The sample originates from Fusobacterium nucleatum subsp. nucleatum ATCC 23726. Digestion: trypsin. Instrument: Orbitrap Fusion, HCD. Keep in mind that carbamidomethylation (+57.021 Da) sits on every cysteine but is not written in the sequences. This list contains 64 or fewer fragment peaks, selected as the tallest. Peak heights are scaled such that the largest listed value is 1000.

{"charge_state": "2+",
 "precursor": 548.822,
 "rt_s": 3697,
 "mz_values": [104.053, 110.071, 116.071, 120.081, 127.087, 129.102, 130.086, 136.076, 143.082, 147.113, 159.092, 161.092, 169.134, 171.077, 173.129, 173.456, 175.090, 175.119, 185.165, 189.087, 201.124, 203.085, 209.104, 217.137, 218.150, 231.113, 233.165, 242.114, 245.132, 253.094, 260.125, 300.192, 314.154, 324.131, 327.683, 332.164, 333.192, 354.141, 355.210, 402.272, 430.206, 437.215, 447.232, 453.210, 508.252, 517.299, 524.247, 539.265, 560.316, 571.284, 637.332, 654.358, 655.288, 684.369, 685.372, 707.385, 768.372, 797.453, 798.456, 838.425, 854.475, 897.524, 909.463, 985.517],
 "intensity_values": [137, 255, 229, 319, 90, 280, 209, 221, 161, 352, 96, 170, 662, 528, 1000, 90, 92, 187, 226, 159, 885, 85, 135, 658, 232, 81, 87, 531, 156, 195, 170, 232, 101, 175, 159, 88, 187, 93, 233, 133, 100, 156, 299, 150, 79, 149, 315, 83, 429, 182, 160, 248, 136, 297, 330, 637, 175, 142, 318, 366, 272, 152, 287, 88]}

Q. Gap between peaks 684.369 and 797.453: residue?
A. Between the peaks lies a gap of 113.084, matching leucine or isoleucine (L/I), for which the residue mass is 113.084.

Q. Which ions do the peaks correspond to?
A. 147.113 y1+ +K; 218.150 y2+ +A; 355.210 y3+ +H; 571.284 y5+ +TD; 684.369 y6+ +L; 797.453 y7+ +I; 201.124 b2+ +SL; 300.192 b3+ +V; 129.102 y1-H2O+; 130.086 y1-NH3+; 453.210 y4-NH3+; 173.129 a2+; 324.131 int DHA; 354.141 int TDH; 110.071 imm(H)

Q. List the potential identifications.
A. SLVILTDHAK (prob. 99%)
Probable co-eluting peptide: STAMFINSAR, 2+, precursor 549.27. Ions: 175.119 y1+; 189.087 b2+; 260.125 b3+; 333.192 y3+; 447.232 y4+; 560.316 y5+; 707.385 y6+; 838.425 y7+; 909.463 y8+